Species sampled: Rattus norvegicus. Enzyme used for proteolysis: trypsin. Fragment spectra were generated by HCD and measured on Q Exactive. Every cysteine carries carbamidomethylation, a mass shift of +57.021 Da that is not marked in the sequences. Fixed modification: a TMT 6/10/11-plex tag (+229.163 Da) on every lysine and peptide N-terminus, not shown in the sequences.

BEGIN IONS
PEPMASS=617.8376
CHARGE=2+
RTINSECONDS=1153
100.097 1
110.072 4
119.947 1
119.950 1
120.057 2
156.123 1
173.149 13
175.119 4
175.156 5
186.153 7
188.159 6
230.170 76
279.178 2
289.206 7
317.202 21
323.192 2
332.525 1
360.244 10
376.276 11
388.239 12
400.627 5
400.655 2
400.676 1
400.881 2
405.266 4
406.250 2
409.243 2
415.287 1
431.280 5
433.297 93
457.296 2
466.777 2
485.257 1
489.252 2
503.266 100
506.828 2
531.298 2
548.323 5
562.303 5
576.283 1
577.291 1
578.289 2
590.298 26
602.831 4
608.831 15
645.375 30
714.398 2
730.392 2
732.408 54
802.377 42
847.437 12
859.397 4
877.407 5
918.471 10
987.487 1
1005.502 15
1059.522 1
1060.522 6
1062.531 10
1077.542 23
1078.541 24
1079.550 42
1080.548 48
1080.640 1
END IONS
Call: SAN[Deamidated]SPDGK (prob. 99%)
PTMs: deamidation on N3; Molecular formula: C46[13C]8H89N11[15N]2O19; Mass error: -0.0 ppm; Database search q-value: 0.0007; Source protein: Elongation factor 2 (Eef2, P05197); Organism: Rattus norvegicus; Measured neutral mass: 1233.661 Da
Annotation:
230.170  intact tag
289.206  a1+
317.202  b1+
323.192  y4++
360.244  a2+
376.276  y1+
388.239  b2+
415.287  y2-H2O+
433.297  y2+
485.257  b3-H2O+
503.266  b3+
531.298  y3-NH3+
548.323  y3+
562.303  a4+
590.298  b4+
608.831  parent-H2O++
645.375  y4+
714.398  y5-H2O+
732.408  y5+
802.377  b6+
847.437  y6+
859.397  b7+
918.471  y7+